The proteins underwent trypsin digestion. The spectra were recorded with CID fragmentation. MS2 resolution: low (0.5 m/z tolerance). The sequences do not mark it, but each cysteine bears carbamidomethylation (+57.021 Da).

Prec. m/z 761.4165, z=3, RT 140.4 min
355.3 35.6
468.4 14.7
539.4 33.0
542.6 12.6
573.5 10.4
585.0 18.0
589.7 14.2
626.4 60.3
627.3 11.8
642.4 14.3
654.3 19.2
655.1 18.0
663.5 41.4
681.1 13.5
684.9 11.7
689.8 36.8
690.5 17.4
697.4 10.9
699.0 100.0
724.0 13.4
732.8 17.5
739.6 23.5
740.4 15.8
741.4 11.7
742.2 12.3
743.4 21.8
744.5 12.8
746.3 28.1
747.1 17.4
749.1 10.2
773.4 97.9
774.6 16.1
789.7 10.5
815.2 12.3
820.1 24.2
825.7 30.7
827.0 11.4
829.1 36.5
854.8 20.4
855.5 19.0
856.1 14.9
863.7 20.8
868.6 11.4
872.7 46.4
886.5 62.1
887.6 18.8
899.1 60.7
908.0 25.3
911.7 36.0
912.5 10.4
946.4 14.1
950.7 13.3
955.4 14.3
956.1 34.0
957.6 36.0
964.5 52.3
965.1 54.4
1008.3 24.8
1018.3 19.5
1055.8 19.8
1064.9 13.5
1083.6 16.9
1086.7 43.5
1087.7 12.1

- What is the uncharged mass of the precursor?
  Taking the proton mass 1.00728 off the m/z and then multiplying by 3 gives 2281.228 Da.

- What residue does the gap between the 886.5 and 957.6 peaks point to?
  The distance between the peaks is 71.1, which fits the residue mass of alanine (A), 71.0.

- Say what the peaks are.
  b15++ 699.0
y7 773.4
y8 886.5
b19-H2O++ 899.1
y6 626.4
b20++ 964.5
b18++ 872.7
y10 1086.7
b14++ 663.5
b15-H2O++ 689.8
b17++ 829.1
y9 957.6
y3 355.3
y5 539.4
b19++ 908.0
b21++ 1008.3
y15++ 743.4
y8 iso1 887.6
y7 iso1 774.6
y4 468.4
b12++ 542.6
y10 iso1 1087.7
y8-H2O or b9 868.6

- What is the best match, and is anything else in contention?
  SMTGHLLGATGGIEAIFSALSIK[Label:13C(6)15N(2)] - high

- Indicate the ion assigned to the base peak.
  The signal at m/z 699.0 is annotated b15++: the first 15 residues (SMTGHLLGATGGIEA), charge 2+.

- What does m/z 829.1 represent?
  The identity of the m/z 829.1 peak is b17++: the first 17 residues (SMTGHLLGATGGIEAIF), charge 2+.